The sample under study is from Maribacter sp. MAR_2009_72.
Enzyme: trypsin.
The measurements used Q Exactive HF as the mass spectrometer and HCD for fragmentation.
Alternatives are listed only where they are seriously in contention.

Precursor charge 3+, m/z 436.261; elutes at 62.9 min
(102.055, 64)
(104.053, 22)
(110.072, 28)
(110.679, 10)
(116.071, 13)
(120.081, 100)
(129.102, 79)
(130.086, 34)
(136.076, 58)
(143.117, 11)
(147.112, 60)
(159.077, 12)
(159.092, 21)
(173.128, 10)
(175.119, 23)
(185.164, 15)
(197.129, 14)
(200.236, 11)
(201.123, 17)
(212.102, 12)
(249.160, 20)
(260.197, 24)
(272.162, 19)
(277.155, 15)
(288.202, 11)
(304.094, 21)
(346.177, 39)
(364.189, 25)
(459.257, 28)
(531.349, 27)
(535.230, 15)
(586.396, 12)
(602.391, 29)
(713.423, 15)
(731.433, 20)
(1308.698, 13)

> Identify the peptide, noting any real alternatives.
LYSLVEASALIK
Estimated probability: 0.99

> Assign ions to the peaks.
102.055 [E immonium], 129.102 [y1-18], 130.086 [y1-17], 136.076 [Y immonium], 147.112 [y1], 159.077 [int(AS)], 173.128 [int(SL-28)], 201.123 [int(SL)], 249.160 [a2], 260.197 [y2], 272.162 [int(SAL)], 277.155 [b2], 346.177 [b3-18], 364.189 [b3], 459.257 [b4-18], 531.349 [y5], 602.391 [y6], 713.423 [y7-18], 731.433 [y7]

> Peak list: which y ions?
y1, y2, y5, y6 and y7.

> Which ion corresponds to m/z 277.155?
At m/z 277.155: b2, corresponding to the first 2 residues (LY), charge 1+.

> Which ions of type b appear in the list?
b2 and b3.

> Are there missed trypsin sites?
Missed cleavages: none.